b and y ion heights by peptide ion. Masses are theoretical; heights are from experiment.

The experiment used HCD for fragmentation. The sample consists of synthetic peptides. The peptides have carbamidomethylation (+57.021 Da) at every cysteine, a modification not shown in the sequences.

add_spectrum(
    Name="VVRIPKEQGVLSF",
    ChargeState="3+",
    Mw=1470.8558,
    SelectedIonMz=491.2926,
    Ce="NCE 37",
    peaks={166.086: (1000, "y_1"), 199.144: (60, "b_2"), 253.118: (360, "y_2"), 347.242: (20, "b_6²⁺"), 355.245: (270, "b_3"), 411.763: (50, "b_7²⁺"), 468.329: (250, "b_4"), 475.793: (40, "b_8²⁺"), 504.303: (60, "b_9²⁺"), 553.838: (40, "b_10²⁺"), 565.382: (40, "b_5"), 693.477: (80, "b_6"), 822.520: (60, "b_7"), 950.578: (30, "b_8"), 1007.600: (30, "b_9")}
)

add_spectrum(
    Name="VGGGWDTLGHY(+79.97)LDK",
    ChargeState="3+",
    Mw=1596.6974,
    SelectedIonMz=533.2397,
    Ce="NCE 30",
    peaks={136.074: (170, "Imm-Y"), 147.113: (120, "y_1"), 157.097: (150, "b_2"), 262.140: (100, "y_2"), 375.224: (40, "y_3"), 513.736: (30, "y_8²⁺"), 571.250: (100, "y_9²⁺"), 618.253: (110, "y_4"), 664.290: (50, "y_10²⁺"), 692.800: (140, "y_11²⁺"), 721.311: (290, "y_12²⁺"), 749.822: (1000, "y_13²⁺"), 755.312: (50, "y_5"), 812.334: (360, "y_6"), 925.418: (160, "y_7"), 1026.466: (140, "y_8"), 1141.493: (150, "y_9")}
)

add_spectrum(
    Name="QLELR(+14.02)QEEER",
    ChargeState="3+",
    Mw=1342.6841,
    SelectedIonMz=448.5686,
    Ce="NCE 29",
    peaks={175.119: (120, "y_1"), 304.162: (220, "y_2"), 430.715: (350, "y_6²⁺"), 433.204: (120, "y_3"), 487.257: (610, "y_7²⁺"), 551.778: (1000, "y_8²⁺"), 562.247: (70, "y_4"), 585.293: (30, "b_9²⁺"), 608.320: (200, "y_9²⁺"), 654.393: (10, "b_5"), 690.305: (70, "y_5")}
)

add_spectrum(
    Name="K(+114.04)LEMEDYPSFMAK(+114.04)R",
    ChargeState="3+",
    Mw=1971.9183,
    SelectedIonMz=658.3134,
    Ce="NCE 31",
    peaks={175.119: (190, "y_1"), 243.140: (50, "b_3²⁺"), 310.171: (30, "y_4²⁺"), 356.229: (140, "b_2"), 383.705: (90, "y_5²⁺"), 417.257: (120, "y_2"), 430.695: (40, "b_6²⁺"), 475.747: (1000, "y_7²⁺"), 485.272: (160, "b_3"), 488.294: (520, "y_3"), 557.279: (80, "y_8²⁺"), 560.753: (30, "b_8²⁺"), 616.312: (140, "b_4"), 619.334: (660, "y_4"), 745.355: (120, "b_5"), 766.403: (680, "y_5"), 853.435: (990, "y_6"), 860.382: (700, "b_6"), 950.488: (960, "y_7"), 1023.445: (600, "b_7"), 1207.530: (40, "b_9")}
)

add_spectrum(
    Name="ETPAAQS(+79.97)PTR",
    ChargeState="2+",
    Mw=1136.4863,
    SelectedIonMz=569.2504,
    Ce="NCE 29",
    peaks={175.119: (30, "y_1"), 231.098: (70, "b_2"), 373.219: (90, "y_3"), 454.205: (1000, "y_8²⁺"), 504.729: (20, "y_9²⁺"), 540.218: (60, "y_4"), 668.276: (40, "y_5"), 739.313: (140, "y_6"), 907.403: (220, "y_8")}
)

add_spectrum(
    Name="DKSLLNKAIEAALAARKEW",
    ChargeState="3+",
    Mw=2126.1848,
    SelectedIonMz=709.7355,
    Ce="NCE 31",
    peaks={205.097: (550, "y_1"), 244.129: (310, "b_2"), 331.161: (130, "b_3"), 380.709: (120, "y_6²⁺"), 435.756: (50, "b_8²⁺"), 437.251: (170, "y_7²⁺"), 444.245: (120, "b_4"), 462.235: (30, "y_3"), 472.769: (140, "y_8²⁺"), 492.298: (70, "b_9²⁺"), 508.288: (120, "y_9²⁺"), 556.819: (50, "b_10²⁺"), 557.329: (180, "b_5"), 572.809: (120, "y_10²⁺"), 592.338: (170, "b_11²⁺"), 618.336: (120, "y_4"), 627.856: (240, "b_12²⁺"), 629.351: (70, "y_11²⁺"), 664.870: (70, "y_12²⁺"), 684.398: (140, "b_13²⁺"), 689.373: (380, "y_5"), 728.917: (110, "y_13²⁺"), 760.410: (750, "y_6"), 785.939: (390, "y_14²⁺"), 799.467: (60, "b_7"), 833.486: (60, "b_16²⁺"), 842.481: (510, "y_15²⁺"), 870.504: (170, "b_8"), 873.494: (580, "y_7"), 897.533: (100, "b_17²⁺"), 899.023: (270, "y_16²⁺"), 942.539: (1000, "y_17²⁺"), 944.531: (360, "y_8"), 962.055: (90, "b_18²⁺"), 983.588: (40, "b_9"), 1015.568: (320, "y_9"), 1144.611: (250, "y_10"), 1254.705: (70, "b_12"), 1257.695: (110, "y_11"), 1328.732: (60, "y_12")}
)

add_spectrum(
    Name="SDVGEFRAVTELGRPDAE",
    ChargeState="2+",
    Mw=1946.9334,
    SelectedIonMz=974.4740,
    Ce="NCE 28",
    peaks={431.177: (80, "y_4"), 587.278: (10, "y_5"), 644.300: (20, "y_6"), 730.878: (160, "y_13²⁺"), 757.384: (70, "y_7"), 759.389: (150, "b_14²⁺"), 791.368: (20, "b_7"), 823.910: (10, "y_15²⁺"), 865.429: (600, "b_16²⁺"), 873.444: (1000, "y_16²⁺"), 900.947: (50, "b_17²⁺"), 961.474: (20, "b_9"), 987.474: (30, "y_9"), 1086.543: (20, "y_10"), 1157.580: (40, "y_11"), 1191.564: (40, "b_11")}
)

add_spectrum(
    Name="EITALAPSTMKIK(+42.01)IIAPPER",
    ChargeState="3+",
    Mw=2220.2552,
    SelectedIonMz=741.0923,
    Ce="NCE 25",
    peaks={243.134: (50, "b_2"), 344.182: (20, "b_3"), 415.219: (60, "b_4"), 498.267: (220, "y_4"), 528.303: (70, "b_5"), 569.304: (90, "y_5"), 599.340: (90, "b_6"), 682.388: (70, "y_6"), 770.444: (20, "b_14²⁺"), 795.472: (50, "y_7"), 811.969: (1000, "y_14²⁺"), 847.487: (550, "y_15²⁺"), 884.472: (20, "b_9"), 904.029: (190, "y_16²⁺"), 939.548: (130, "y_17²⁺"), 965.578: (20, "y_8"), 990.072: (270, "y_18²⁺")}
)

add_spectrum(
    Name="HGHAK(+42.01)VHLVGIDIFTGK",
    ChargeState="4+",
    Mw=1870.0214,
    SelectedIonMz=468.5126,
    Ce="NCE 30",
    peaks={147.113: (140, "y_1"), 195.088: (90, "b_2"), 204.134: (190, "y_2"), 226.629: (40, "y_4²⁺"), 283.171: (20, "y_5²⁺"), 305.182: (300, "y_3"), 308.172: (50, "b_8³⁺"), 332.147: (10, "b_3"), 336.682: (10, "b_6²⁺"), 360.202: (90, "b_10³⁺"), 405.212: (1000, "b_7²⁺"), 436.239: (90, "b_12³⁺"), 452.250: (500, "y_4"), 461.754: (400, "b_8²⁺"), 511.288: (220, "b_9²⁺"), 539.799: (480, "b_10²⁺"), 565.334: (100, "y_5"), 573.289: (20, "b_5"), 596.341: (80, "b_11²⁺"), 653.854: (660, "b_12²⁺"), 672.358: (180, "b_6"), 680.361: (230, "y_6"), 710.396: (20, "b_13²⁺"), 809.417: (60, "b_7"), 850.467: (190, "y_8"), 922.501: (20, "b_8")}
)

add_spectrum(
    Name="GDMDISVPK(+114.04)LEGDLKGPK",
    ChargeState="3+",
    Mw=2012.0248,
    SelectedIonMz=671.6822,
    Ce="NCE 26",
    peaks={173.056: (30, "b_2"), 301.187: (30, "y_3"), 304.096: (30, "b_3"), 419.123: (150, "b_4"), 532.207: (70, "b_5"), 542.366: (10, "y_5"), 599.843: (10, "y_10²⁺"), 619.239: (10, "b_6"), 648.370: (1000, "y_11²⁺"), 697.904: (150, "y_12²⁺"), 714.414: (40, "y_7"), 741.420: (540, "y_13²⁺"), 797.962: (250, "y_14²⁺"), 843.457: (40, "y_8"), 855.475: (300, "y_15²⁺"), 920.995: (60, "y_16²⁺"), 956.541: (40, "y_9"), 1295.732: (90, "y_11")}
)

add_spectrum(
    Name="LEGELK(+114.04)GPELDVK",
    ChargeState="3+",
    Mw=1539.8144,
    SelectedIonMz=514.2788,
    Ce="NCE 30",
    peaks={147.113: (210, "y_1"), 243.134: (490, "b_2"), 246.181: (610, "y_2"), 300.155: (170, "b_3"), 350.697: (140, "y_6²⁺"), 361.208: (130, "y_3"), 379.208: (50, "y_7²⁺"), 392.714: (10, "b_6²⁺"), 429.198: (150, "b_4"), 474.292: (140, "y_4"), 500.277: (230, "y_8²⁺"), 542.282: (220, "b_5"), 556.819: (270, "y_9²⁺"), 603.335: (80, "y_5"), 621.340: (90, "y_10²⁺"), 649.851: (170, "y_11²⁺"), 700.388: (300, "y_6"), 714.372: (90, "y_12²⁺"), 757.409: (1000, "y_7"), 784.420: (30, "b_6"), 841.441: (20, "b_7"), 938.494: (10, "b_8"), 999.547: (130, "y_8"), 1112.631: (30, "y_9")}
)

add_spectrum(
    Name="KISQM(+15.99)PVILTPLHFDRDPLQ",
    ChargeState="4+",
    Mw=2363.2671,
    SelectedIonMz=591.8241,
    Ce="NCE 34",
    peaks={147.076: (1000, "y_1"), 229.142: (31, "b_4²⁺"), 242.186: (92, "b_2"), 260.160: (102, "y_2"), 302.660: (531, "b_5²⁺"), 329.218: (41, "b_3"), 357.213: (112, "y_3"), 400.720: (51, "b_7²⁺"), 457.277: (408, "b_4"), 514.251: (480, "y_8²⁺"), 541.309: (112, "b_14³⁺"), 570.793: (82, "y_9²⁺"), 604.312: (888, "b_5"), 619.320: (867, "y_10²⁺"), 628.341: (92, "y_5"), 669.844: (398, "y_11²⁺"), 701.365: (41, "b_6"), 726.386: (204, "y_12²⁺"), 743.368: (204, "y_6"), 782.928: (551, "y_13²⁺"), 800.433: (184, "b_7"), 832.462: (61, "y_14²⁺"), 880.988: (61, "y_15²⁺"), 890.437: (398, "y_7"), 1027.496: (265, "y_8"), 1140.580: (71, "y_9"), 1237.632: (265, "y_10"), 1338.680: (51, "y_11")}
)

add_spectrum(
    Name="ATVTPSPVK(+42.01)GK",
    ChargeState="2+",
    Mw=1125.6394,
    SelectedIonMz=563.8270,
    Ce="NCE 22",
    peaks={173.092: (70, "b_2"), 204.134: (40, "y_2"), 272.160: (70, "b_3"), 373.208: (570, "b_4"), 377.727: (310, "y_7²⁺"), 428.250: (250, "y_8²⁺"), 477.785: (100, "y_9²⁺"), 528.308: (20, "y_10²⁺"), 557.293: (10, "b_6"), 570.361: (50, "y_5"), 657.393: (30, "y_6"), 754.446: (1000, "y_7"), 855.493: (240, "y_8"), 923.520: (20, "b_9"), 954.562: (60, "y_9")}
)